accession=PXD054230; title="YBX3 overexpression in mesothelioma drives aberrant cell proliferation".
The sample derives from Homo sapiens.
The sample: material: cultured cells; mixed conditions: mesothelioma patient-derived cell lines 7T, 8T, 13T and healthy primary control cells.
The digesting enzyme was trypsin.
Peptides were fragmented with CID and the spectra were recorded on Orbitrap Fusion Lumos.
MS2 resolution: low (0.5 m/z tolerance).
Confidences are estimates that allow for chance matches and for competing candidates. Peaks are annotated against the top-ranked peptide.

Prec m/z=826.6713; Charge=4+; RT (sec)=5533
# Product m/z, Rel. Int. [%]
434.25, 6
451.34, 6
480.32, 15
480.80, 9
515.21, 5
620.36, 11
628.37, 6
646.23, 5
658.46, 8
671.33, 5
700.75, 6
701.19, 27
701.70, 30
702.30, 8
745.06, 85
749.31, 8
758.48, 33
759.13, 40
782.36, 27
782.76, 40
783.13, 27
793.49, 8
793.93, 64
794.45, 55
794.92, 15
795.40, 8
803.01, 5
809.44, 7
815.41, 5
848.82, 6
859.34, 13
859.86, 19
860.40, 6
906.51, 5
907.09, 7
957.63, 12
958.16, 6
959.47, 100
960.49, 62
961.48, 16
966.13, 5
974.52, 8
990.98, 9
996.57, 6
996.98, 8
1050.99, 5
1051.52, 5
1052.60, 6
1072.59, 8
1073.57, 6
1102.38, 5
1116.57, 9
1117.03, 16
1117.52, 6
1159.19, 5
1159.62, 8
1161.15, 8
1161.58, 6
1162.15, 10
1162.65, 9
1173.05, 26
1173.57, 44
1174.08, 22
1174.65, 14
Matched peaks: y3 +VC[Carbamidomethyl]R at 434.25, y4 +W at 620.36, y5 +E at 749.31, y7 +PI at 959.47, y7++ at 480.32, y8 +I at 1072.59, y13++ at 859.86, b6++ at 628.37, b8++ +FI at 758.48, b9++ +A at 793.93, b11++ +PQ at 906.51, b13++ +C[Carbamidomethyl]E at 1050.99, b14++ +M at 1117.03, b15++ +I at 1173.57, y7 iso1 at 960.49, y8 iso1 at 1073.57
Call: [TMTpro]-K[TMTpro]C[Carbamidomethyl]GETAFIAPQC[Carbamidomethyl]EMIPIEWVC[Carbamidomethyl]R
Assignment confidence: 99%
Modified residues: a TMTpro tag on the N-terminus, a TMTpro tag on K1, carbamidomethylation on C2, carbamidomethylation on C12 and carbamidomethylation on C21
Elemental formula: C133[13C]14H233N33[15N]4O40S4
Monoisotopic mass: 3302.6569 Da
Precursor mass error: -0.3 ppm
Bond coverage: 10 of 21
Source protein: Bifunctional phosphoribosylaminoimidazole carboxylase/phosphoribosylaminoimidazole succinocarboxamide synthetase (PAICS, P22234)
Protein positions: 80-101
Organism: Homo sapiens
Order not fixed by the main ion series: K1-A6, F7-I8, P10-Q11, C12-E13, P16-I17, V20-R22